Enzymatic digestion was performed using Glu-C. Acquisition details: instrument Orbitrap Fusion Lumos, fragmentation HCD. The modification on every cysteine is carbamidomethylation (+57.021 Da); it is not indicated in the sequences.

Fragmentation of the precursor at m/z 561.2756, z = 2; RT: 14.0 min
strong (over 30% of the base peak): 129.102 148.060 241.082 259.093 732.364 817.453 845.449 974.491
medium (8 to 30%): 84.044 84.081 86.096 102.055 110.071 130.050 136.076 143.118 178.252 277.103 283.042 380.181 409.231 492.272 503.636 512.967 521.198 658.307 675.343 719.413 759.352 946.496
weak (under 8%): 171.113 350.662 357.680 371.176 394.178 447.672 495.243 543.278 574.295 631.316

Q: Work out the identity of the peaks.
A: y(1) +E at 148.060, y(2) +E at 277.103, b(5) at 574.295, b(6) +T at 675.343, b(7) +G at 732.364, b(8) +I at 845.449, b(9) +E at 974.491, y(1)-H2O at 130.050, y(2)-H2O at 259.093, b(7)-H2O 2+ at 357.680, a(8) at 817.453, a(9) at 946.496, internal GI-CO at 143.118, internal GI at 171.113, immonium E-H2O at 84.044, immonium L/I at 86.096, immonium E at 102.055

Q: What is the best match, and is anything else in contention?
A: TTRNTTGIEE, 99%

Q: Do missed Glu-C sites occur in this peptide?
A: 1; cleavage was missed after E9.